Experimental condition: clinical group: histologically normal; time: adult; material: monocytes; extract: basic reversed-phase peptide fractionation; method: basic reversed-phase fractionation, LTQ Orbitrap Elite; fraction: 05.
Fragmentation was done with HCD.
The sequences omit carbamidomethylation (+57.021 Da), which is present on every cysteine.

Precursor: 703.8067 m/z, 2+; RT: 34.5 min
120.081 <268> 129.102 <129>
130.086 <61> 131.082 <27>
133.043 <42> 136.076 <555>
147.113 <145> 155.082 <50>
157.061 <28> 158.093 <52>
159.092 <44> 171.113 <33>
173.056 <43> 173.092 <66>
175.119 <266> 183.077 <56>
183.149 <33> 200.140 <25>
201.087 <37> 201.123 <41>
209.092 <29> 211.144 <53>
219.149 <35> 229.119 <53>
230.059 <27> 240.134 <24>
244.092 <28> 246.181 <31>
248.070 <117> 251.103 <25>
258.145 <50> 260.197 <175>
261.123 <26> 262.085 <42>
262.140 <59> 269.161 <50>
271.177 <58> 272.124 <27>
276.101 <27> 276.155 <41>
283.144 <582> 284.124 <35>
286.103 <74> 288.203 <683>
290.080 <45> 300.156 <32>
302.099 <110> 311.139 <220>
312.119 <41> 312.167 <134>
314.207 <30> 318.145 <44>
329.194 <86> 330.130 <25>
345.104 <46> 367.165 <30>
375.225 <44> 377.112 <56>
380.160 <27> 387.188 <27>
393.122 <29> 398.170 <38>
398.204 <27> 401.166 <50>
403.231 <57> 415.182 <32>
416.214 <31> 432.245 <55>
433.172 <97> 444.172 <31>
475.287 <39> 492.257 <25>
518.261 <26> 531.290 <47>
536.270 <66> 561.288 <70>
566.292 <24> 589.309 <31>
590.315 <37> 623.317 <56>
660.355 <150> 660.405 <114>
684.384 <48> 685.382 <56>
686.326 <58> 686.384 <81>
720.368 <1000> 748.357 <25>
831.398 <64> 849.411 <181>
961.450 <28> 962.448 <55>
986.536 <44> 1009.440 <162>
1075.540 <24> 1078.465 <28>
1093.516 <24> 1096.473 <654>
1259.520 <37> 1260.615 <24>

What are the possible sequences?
{"FYSCEPGYDLR": "99%"}

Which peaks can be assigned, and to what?
720.368: y6
288.203: y2
1096.473: y9
283.144: a2
136.076: immonium Y
120.081: immonium F
175.119: y1
311.139: b2
849.411: y7
1009.440: y8
248.070: internal-SC
433.172: internal-PGYD
831.398: y7-H2O
271.177: y2-NH3
403.231: y3
623.317: y5
377.112: internal-SCE
229.119: internal-DL
158.093: y1-NH3
155.082: internal-PG
290.080: internal-CE
318.145: internal-PGY
262.085: internal-CE-CO
133.043: immonium C(cam)
201.123: internal-DL-CO
398.170: b3
284.124: internal-EPG
1078.465: y9-H2O
230.059: internal-SC-H2O
380.160: b3-H2O
251.103: internal-YS
566.292: y4

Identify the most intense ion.
The signal at m/z 720.368 corresponds to y6, namely the last 6 residues (PGYDLR), charge 1+.

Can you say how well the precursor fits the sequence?
m/z calculated: 703.8059. Resulting error: +1.1 ppm.

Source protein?
Complement component receptor 1-like protein (CR1L, Q2VPA4), residues 315 to 325; number of other genes with the same peptide: 1.

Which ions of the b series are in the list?
b2 and b3.